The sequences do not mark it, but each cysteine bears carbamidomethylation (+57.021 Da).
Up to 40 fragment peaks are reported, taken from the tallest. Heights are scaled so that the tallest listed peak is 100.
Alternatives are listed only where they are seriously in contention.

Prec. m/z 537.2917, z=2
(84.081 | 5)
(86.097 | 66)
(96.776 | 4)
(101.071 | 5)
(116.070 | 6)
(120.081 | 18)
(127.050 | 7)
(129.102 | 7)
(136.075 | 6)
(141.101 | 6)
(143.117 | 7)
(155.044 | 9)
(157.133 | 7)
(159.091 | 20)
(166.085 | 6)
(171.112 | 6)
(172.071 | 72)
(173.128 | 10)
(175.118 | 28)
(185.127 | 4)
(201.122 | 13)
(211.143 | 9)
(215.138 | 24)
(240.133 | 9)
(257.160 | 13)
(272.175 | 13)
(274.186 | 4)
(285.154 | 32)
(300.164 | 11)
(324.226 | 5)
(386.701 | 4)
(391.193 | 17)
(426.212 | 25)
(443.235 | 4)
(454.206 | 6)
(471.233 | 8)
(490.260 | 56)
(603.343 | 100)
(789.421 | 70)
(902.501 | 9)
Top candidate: GNLWIVTDR
Estimated confidence: near certain
Could also be: none close
Molecular formula: C48H76N14O14
Precursor error: +2.1 ppm
Matched intensity: 74%
Bonds covered: 6 of 8
Fragment matches: y5 at 603.34, b2 at 172.07, y6 at 789.42, Imm-L/I at 86.10, y4 at 490.26, b3 at 285.15, y1 at 175.12, Imm-W at 159.09, y3 at 391.19, a3 at 257.16, internal-VT at 201.12, internal-VT-CO at 173.13, b2-NH3 at 155.04, y7 at 902.50, b4 at 471.23, b4-NH3 at 454.21, y6-NH3²⁺ at 386.70, a4 at 443.24

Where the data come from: Sample conditions: organism: Synechococcus; treatment: cyanophage infection. Digested with trypsin. Mass spectrometer: Q Exactive. Fragmentation method: HCD.